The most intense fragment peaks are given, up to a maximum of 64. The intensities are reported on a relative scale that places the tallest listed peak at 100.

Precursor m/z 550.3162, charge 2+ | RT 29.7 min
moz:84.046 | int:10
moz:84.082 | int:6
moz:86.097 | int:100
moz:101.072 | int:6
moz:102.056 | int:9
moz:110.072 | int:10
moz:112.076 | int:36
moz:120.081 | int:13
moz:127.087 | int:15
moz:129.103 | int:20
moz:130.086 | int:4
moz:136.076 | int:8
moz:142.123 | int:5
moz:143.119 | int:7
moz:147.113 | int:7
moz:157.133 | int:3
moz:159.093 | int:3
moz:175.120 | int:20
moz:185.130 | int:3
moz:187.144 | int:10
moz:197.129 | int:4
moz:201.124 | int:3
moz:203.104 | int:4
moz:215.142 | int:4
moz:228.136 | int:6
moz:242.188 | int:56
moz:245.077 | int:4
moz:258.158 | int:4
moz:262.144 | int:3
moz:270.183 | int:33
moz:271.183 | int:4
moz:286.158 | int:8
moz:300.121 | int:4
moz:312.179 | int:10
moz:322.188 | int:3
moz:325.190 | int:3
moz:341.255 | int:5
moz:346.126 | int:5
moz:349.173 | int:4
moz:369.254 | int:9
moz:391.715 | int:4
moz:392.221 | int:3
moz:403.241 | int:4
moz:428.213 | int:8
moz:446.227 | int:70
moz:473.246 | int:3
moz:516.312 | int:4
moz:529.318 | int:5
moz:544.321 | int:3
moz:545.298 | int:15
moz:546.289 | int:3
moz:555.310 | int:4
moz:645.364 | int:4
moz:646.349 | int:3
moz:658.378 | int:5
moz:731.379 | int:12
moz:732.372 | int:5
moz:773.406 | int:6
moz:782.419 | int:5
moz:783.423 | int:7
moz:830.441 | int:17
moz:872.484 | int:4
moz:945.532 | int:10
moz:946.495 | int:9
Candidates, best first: {"K(fo)LVWVPSDK": 0.90}
Modified residues: formylation on K1
Chemical formula: C52H82N12O14
Calculated mass: 1098.6073 Da
Peak annotations: 84.082 is immonium K-NH3; 86.097 is immonium L/I; 129.103 is a1; 130.086 is y1-NH3; 147.113 is y1; 159.093 is immonium W; 197.129 is internal-VP; 242.188 is a2; 262.144 is y2; 270.183 is b2; 286.158 is internal-VW; 300.121 is internal-PSD; 341.255 is a3; 349.173 is y3; 369.254 is b3; 428.213 is y4-H2O; 446.227 is y4; 545.298 is y5; 731.379 is y6; 830.441 is y7

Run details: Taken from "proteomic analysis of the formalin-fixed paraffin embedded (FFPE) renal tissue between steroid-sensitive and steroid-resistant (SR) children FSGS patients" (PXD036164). The material is from Homo sapiens. Sample details: material: kidney biopsy, formalin-fixed paraffin-embedded; clinical group: focal segmental glomerulosclerosis (children). Proteolysis was carried out with trypsin. Note that the data were acquired on Q Exactive HF with HCD fragmentation.